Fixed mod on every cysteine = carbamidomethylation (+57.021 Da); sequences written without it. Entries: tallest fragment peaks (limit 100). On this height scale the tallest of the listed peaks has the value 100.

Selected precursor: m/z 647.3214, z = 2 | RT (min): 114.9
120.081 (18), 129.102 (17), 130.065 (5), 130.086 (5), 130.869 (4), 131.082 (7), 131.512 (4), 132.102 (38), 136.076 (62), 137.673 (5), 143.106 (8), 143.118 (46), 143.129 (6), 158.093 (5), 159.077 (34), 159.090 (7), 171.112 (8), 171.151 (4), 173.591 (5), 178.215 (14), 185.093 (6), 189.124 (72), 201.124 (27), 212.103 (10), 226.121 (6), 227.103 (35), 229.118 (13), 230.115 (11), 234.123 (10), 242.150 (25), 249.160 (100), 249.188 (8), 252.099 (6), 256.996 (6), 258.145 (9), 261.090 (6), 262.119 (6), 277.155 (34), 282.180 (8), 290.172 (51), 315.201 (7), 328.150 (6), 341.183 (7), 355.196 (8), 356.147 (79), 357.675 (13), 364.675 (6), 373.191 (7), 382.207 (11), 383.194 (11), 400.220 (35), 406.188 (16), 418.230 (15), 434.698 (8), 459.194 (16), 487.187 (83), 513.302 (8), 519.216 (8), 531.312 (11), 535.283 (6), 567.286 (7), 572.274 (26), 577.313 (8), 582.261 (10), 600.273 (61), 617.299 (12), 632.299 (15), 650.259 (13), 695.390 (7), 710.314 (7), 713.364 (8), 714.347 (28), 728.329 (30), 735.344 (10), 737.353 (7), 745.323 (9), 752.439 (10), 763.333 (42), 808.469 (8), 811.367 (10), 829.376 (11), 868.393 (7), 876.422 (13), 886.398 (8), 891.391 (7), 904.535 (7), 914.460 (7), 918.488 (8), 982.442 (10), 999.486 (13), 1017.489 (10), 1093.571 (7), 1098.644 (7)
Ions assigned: 249.160 -> a2; 487.187 -> internal-PEEM; 356.147 -> internal-PEE; 189.124 -> y2; 136.076 -> immonium Y; 600.273 -> internal-PEEMI; 290.172 -> y3; 763.333 -> b6; 132.102 -> y1; 400.220 -> y4-H2O; 277.155 -> b2; 728.329 -> internal-PEEMIQ; 418.230 -> y4; 632.299 -> b5; 999.486 -> y9-H2O; 876.422 -> b7; 531.312 -> y5; 735.344 -> a6; 1017.489 -> y9; 745.323 -> b6-H2O; 513.302 -> y5-H2O; 171.112 -> y2-H2O; 373.191 -> internal-MIQ
Top candidate: IYPEEMIQTGI [99%]
PTMs: none | Elemental formula: C58H92N12O19S | Monoisotopic mass: 1292.6322 Da | Precursor mass error: -3.1 ppm | Share of listed intensity explained: 52% | Bond coverage: 7 of 10 | Termini: one end was not made by the enzyme

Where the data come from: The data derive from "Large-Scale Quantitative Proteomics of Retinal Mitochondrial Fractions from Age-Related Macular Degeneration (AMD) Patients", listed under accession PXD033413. In terms of species, the sample is from Homo sapiens. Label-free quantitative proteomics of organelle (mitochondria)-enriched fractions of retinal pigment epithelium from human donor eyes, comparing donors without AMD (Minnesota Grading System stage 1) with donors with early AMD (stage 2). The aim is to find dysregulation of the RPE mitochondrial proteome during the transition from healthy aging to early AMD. Conditions of this sample: material: retinal pigment epithelium, organelle-enriched fraction; clinical group: early AMD (Minnesota Grading System stage 2). For digestion, trypsin was used. Mass spectrometer used: Orbitrap Fusion Lumos.